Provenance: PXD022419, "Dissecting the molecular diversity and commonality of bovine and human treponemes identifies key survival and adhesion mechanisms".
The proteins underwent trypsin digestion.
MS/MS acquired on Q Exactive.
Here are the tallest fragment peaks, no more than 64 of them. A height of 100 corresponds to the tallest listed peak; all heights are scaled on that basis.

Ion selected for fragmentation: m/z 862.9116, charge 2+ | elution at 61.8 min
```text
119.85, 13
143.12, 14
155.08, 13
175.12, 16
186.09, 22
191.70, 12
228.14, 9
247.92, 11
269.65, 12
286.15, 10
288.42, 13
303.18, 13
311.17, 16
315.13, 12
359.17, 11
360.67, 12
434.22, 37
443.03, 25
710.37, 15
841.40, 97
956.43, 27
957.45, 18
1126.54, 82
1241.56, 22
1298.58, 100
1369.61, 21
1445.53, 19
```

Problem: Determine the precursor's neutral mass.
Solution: 1723.809 Da, the result of (m/z minus 1.00728) times 2.

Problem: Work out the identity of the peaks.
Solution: 175.12: y1; 186.09: internal-NA; 228.14: internal-LN; 286.15: y2-NH3; 303.18: y2; 434.22: y3; 710.37: y5; 841.40: y6; 956.43: y7; 1126.54: y9; 1241.56: y10; 1298.58: y11; 1369.61: y12

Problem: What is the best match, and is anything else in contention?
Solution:
#1 AGLNAGDGIDMYLMQR (confidence 0.99)

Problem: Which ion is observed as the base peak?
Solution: Ion y11 is the peak at m/z 1298.58: the last 11 residues (GDGIDMYLMQR), charge 1+.

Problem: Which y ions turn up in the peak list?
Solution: y1, y2, y3, y5, y6, y7, y9, y10, y11 and y12.